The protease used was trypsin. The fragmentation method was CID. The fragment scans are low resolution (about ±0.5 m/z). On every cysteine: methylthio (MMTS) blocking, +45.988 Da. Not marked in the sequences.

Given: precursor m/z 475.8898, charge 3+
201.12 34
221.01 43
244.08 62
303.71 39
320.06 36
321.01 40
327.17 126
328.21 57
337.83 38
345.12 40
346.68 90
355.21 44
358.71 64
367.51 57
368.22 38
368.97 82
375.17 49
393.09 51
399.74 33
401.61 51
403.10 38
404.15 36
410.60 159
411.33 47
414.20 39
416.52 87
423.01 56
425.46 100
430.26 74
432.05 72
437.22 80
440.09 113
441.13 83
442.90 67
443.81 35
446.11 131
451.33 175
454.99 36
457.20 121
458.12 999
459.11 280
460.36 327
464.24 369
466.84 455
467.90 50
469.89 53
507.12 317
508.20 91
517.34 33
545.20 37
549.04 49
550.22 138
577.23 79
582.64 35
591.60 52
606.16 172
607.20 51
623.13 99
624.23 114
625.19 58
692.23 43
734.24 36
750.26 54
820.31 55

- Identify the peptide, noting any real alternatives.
  KM[Oxidation]TVTDQVNCPK
Certainty: very strong
Alternative assignments: none found

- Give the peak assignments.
  458.12: b4-H2O
466.84: y8-H2O 2+
460.36: b8 2+
507.12: y4
459.11: b4-H2O M+1
451.33: b8-H2O 2+
606.16: y5
410.60: b7 2+
425.46: y7 2+
508.20: y4 M+1
346.68: b6 2+
577.23: b5
244.08: y2
820.31: b7
607.20: y5 M+1
393.09: y3
692.23: b6
734.24: y6